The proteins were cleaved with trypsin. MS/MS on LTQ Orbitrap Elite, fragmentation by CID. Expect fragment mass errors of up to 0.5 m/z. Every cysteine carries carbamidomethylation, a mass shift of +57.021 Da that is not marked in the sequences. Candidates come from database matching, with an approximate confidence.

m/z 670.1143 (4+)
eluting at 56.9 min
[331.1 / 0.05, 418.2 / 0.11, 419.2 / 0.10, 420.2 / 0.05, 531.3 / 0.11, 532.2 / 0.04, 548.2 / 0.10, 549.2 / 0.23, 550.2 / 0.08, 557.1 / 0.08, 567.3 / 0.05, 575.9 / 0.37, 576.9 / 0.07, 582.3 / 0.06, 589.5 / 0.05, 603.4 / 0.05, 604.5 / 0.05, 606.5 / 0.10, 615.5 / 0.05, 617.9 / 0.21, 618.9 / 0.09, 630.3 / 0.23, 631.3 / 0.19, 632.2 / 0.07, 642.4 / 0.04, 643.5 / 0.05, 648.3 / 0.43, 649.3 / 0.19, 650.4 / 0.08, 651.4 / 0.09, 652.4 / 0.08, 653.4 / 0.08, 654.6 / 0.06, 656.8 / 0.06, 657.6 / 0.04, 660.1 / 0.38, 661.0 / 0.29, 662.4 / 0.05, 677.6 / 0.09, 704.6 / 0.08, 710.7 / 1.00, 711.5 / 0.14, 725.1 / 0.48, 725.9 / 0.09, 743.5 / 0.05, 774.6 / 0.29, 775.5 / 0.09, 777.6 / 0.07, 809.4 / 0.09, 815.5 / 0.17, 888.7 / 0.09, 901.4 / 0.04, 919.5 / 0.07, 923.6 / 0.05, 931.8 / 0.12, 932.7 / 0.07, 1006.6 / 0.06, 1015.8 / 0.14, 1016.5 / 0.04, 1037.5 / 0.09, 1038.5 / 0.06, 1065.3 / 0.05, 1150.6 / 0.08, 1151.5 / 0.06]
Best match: AYNTVVPASGK(+42.01)VLTGGVDANALHRPK, probability 90%
Mods: acetylation on K11 | Molecular formula: C118H193N35O36 | Calculated mass: 2676.4347 Da | Error: -2.5 ppm | Intensity explained: 50% | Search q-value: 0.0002 | Precursor neutral mass: 2676.428 Da | Order taken from the database: A1-Y2, N3-V5, P7-A8, S9-K11, L13-T14, G16-A19, N20-K26
Peaks accounted for: b3-18 331.1, y7(2+) 418.2, b5-18 531.3, b5 549.2, b5 isotope 550.2, y11(2+) 589.5, y12(2+) 617.9, b6-18 630.3, b6 648.3, b6 isotope 649.3, y20(3+) 677.6, y21(3+) 710.7, y14(2+) 725.1, y15(2+) 774.6, y24(3+) 815.5, y18(2+) 931.8, y20(2+) 1015.8, y21(2+) 1065.3